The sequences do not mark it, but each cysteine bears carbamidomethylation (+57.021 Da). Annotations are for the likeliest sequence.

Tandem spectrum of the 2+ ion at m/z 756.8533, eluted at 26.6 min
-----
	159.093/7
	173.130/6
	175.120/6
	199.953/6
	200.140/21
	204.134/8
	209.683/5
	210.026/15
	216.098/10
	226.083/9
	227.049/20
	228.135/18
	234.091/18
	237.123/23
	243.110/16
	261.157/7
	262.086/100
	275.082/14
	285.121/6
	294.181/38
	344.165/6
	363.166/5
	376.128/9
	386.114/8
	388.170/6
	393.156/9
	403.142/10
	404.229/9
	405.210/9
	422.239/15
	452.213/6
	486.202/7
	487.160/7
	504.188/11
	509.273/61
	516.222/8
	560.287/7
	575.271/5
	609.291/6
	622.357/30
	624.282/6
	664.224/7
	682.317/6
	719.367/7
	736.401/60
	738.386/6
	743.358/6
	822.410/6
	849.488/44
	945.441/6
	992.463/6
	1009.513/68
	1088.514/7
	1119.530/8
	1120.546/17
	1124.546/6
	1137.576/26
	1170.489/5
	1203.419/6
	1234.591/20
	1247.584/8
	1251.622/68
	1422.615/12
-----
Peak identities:
200.14  internal LN-CO
216.10  internal SQ
228.14  internal LN
234.09  a2
243.11  internal NQ
262.09  b2
275.08  internal CN
294.18  y2
363.17  internal SQF
376.13  b3
403.14  internal CNQ
404.23  y3-H2O
405.21  y3-NH3
422.24  y3
487.16  b4-NH3
504.19  b4
509.27  y4
516.22  internal NQCL
560.29  y9-H2O 2+
622.36  y5
664.22  b5
719.37  y6-NH3
736.40  y6
849.49  y7
1009.51  y8
1120.55  y9-NH3
1137.58  y9
1234.59  y10-NH3
1251.62  y10
Leading candidate: TCNQCLNLSQFK (99%)
Modified residues: only the fixed ones
Calculated mass: 1511.6861 Da
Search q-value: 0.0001
Order not shown by the fragments: T1-C2, F11-K12

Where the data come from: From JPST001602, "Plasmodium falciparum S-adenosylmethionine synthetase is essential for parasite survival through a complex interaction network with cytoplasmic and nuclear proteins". Recorded for this sample: organism: Plasmodium falciparum; strain: NF54; extract: streptavidin pull-down of biotinylated proteins; method: nanoLC-MS/MS Orbitrap Exploris 480 DDA positive mode. Digested with trypsin. Ion dissociation was performed by HCD.